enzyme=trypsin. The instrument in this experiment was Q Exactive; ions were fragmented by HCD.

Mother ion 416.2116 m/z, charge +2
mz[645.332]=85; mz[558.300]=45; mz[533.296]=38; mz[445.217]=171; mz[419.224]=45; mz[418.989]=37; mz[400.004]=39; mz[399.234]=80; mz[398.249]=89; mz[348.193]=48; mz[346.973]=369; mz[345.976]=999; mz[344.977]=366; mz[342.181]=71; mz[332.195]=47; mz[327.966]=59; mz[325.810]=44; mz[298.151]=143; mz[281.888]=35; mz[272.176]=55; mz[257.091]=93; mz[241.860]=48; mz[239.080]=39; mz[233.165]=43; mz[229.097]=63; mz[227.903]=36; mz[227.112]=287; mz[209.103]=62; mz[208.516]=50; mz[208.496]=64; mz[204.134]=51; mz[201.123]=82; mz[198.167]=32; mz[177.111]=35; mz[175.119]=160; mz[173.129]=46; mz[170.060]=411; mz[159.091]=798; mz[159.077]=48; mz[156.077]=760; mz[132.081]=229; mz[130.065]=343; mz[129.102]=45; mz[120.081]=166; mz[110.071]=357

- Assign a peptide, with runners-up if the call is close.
  WSLFAAH
Confidence in the match: 99%
Competing matches: none in contention

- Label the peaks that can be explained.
  110.071 = immonium H | 120.081 = immonium F | 156.077 = y1 | 159.091 = immonium W | 209.103 = y2-H2O | 227.112 = y2 | 298.151 = y3 | 332.195 = internal LFA | 348.193 = internal SLF | 419.224 = internal SLFA | 445.217 = y4 | 558.300 = y5 | 645.332 = y6

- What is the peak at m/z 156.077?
  Ion: y1. m/z: 156.077. Corresponds to the last residue (H), charge 1+.

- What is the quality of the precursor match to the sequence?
  The calculated m/z equals 416.2110; accordingly, the error equals +1.3 ppm.